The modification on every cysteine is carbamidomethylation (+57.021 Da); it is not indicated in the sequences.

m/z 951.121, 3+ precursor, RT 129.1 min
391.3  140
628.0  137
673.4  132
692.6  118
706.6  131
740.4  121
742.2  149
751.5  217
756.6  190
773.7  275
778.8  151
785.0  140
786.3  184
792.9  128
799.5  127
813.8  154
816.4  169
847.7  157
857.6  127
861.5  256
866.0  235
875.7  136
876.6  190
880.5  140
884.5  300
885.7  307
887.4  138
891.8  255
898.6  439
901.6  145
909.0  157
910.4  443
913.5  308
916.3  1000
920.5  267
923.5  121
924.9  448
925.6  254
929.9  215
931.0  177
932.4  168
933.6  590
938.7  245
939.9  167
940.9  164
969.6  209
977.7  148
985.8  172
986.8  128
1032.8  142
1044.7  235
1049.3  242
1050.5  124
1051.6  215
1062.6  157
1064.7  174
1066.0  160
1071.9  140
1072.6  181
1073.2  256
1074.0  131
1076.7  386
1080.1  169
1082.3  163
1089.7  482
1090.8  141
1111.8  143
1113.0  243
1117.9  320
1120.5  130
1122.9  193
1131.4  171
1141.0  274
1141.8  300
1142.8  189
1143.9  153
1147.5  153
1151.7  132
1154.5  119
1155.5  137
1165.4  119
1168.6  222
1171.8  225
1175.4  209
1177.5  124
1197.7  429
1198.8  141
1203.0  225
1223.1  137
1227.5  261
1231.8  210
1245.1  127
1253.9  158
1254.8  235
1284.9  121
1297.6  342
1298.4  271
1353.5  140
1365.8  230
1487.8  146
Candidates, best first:
1. ARDDQNVSVIVLTGEGDLAFCSGGDQK [99%]
Mods: only the fixed ones
Theoretical neutral mass: 2850.3454 Da
Matched intensity: 15%
Backbone bonds with an ion: 11 of 26
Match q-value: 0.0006
Source protein: 1,4-dihydroxy-2-naphthoyl-CoA synthase (menB, Q99V48)
Residues: 52-78
Species: Staphylococcus aureus
Observed mass: 2850.341 Da
Order not fixed by the main ion series: A1-N6, V7-T13, G16-D17, S22-G24, D25-Q26
Marked peaks: 898.6 y8; 1076.7 y21 2+; 885.7 b17 2+; 1254.8 y12; 751.5 y7; 1231.8 b24 2+; 969.6 y9; 1064.7 y10-H2O; 1131.4 b21 2+; 977.7 b19 2+; 880.5 y8-H2O; 1353.5 b26 2+; 706.6 b13 2+; 799.5 b7 or b15 2+; 692.6 y13 2+

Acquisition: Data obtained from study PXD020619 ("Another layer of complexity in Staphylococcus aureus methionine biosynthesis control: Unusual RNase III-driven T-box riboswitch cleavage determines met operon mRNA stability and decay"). The origin of the sample is Staphylococcus aureus subsp. aureus str. Newman. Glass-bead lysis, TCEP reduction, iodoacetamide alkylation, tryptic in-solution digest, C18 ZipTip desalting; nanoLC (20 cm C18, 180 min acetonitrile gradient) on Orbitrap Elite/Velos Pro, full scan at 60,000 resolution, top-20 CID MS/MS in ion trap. The sample: strain: Newman; material: cells; medium: chemically defined medium without methionine; treatment: methionine addition after methionine deprivation; dose: 10 mM methionine; time: 240 min after methionine addition; method: Orbitrap Elite, label-free. The digest was prepared with trypsin. Fragmentation used: CID. MS2 resolution: low (0.5 m/z tolerance).